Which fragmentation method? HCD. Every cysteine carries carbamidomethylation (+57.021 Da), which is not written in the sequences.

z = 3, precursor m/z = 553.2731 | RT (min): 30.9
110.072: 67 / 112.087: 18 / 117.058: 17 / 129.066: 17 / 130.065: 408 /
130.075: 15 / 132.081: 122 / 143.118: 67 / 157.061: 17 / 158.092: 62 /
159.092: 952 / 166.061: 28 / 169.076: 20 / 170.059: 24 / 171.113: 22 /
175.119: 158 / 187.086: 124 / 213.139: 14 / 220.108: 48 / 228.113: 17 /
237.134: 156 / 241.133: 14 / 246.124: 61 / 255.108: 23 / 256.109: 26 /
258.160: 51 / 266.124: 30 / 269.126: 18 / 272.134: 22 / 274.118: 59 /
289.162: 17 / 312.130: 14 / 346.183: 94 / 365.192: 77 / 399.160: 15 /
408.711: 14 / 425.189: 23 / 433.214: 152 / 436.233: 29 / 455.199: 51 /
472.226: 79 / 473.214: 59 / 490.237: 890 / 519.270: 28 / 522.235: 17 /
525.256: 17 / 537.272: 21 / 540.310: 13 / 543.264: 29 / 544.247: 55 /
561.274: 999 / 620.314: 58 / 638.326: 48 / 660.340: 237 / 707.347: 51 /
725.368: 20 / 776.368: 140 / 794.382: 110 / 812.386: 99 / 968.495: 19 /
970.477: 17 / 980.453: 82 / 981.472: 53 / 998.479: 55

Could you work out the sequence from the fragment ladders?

The precursor m/z of 553.2731 at charge 3+ translates to a neutral mass of 1656.797 Da.

The y ladder begins at 19.018 (water plus a proton) and is read from the C-terminus:
y1 175.119: +156.101 = R
y2 289.162: +114.043 = N
y3 346.183: +57.021 = G
y4 433.214: +87.031 = S
y5 490.237: +57.023 = G
y6 561.274: +71.037 = A
y7 660.340: +99.066 = V
End of the y ladder to MH+: 997.46 = a stretch that the mass alone does not identify

b ladder, read from the N-terminal end, beginning with a proton (1.007):
b2 237.134: +236.127 = tentatively H + V, order unknown
b3 365.192: +128.058 = Q
b4 436.233: +71.041 = A
b5 537.272: +101.039 = T
b6 638.326: +101.054 = T
b8 812.386: +174.060 = tentatively S + S
b9 998.479: +186.093 = W

From these steps alone: [gap 236.127]QATT[gap 174.060]WVAGSGNR.

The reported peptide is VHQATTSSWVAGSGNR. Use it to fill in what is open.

Gap 236.127 -> VH (236.127)
Gap 174.060 -> SS (174.064)
Its calculated mass is 1656.797 Da, and the precursor gives 1656.797.

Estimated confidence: 99%
Annotated peaks:
ion	m/z
y6	561.274
Imm-W	159.092
y5	490.237
y7	660.340
y1	175.119
b2	237.134
y4	433.214
b8-H2O	794.382
b8	812.386
y3	346.183
b9-H2O	980.453
y5-H2O	472.226
b3	365.192
Imm-H	110.072
VA-CO internal	143.118
y1-NH3	158.092
SW-CO internal	246.124
y5-NH3	473.214
SW internal	274.118
b6-H2O	620.314
y6-NH3	544.247
b9	998.479
b7-H2O	707.347
b6	638.326
HQ internal	266.124
y6-H2O	543.264
b4	436.233
b5-H2O	519.270
SW-H2O internal	256.109
VA internal	171.113
y2-NH3	272.134
b5	537.272
Imm-R-NH3	112.087
AG internal	129.066
y2	289.162
a9	970.477